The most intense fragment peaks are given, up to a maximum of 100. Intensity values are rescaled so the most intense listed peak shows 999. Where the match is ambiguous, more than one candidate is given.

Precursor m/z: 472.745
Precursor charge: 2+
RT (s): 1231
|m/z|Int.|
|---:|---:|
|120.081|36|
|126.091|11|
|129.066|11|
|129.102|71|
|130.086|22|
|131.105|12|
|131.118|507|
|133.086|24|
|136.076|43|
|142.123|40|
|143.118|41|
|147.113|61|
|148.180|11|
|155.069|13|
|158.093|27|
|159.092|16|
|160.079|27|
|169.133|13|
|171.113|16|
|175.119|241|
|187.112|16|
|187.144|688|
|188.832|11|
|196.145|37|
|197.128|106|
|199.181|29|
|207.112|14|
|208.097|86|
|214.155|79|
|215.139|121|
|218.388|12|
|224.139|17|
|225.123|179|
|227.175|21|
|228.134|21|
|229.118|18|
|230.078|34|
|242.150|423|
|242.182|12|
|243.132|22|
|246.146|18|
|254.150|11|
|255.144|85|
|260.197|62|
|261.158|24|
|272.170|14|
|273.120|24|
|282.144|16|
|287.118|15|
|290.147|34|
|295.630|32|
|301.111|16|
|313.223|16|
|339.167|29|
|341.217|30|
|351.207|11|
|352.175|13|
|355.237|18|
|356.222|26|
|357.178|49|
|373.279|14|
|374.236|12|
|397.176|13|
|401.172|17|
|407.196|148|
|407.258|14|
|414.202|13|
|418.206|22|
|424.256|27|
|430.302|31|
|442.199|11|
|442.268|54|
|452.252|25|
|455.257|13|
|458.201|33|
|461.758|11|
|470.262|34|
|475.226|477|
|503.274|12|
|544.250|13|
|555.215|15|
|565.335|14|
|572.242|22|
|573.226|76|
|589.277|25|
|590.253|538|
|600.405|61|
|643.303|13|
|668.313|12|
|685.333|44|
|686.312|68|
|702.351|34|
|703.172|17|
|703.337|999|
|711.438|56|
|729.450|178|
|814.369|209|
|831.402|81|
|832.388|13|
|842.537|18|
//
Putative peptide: LQLN[Deamidated]GQDR (0.99)
Elemental formula: C38H65N13O15; Theoretical neutral mass: 943.4723 Da; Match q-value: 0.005; Residues whose order the peaks leave open: none
Assigned peaks:
158.093 → y1-NH3
175.119 → y1
214.155 → a2
224.139 → b2-H2O
225.123 → b2-NH3
229.118 → int. LN[Deamidated]
242.150 → b2
273.120 → y2-NH3
287.118 → y5-NH3²⁺
290.147 → y2
295.630 → y5²⁺
352.175 → y6²⁺
355.237 → b3
357.178 → int. QLN[Deamidated]
401.172 → y3-NH3
407.196 → y7-H2O²⁺
414.202 → int. QLN[Deamidated]G
418.206 → y3
442.268 → a4
452.252 → b4-H2O
458.201 → y4-NH3
470.262 → b4
475.226 → y4
572.242 → y5-H2O
573.226 → y5-NH3
590.253 → y5
685.333 → y6-H2O
686.312 → y6-NH3
703.337 → y6
814.369 → y7-NH3
831.402 → y7

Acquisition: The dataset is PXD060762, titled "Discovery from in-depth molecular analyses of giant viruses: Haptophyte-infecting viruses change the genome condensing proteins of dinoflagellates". Origin (species): Prymnesium kappa virus. Sample conditions: strain: RF02; material: purified virions. Proteins were proteolysed with trypsin. Fragment spectra were generated by HCD and measured on Orbitrap Exploris 240.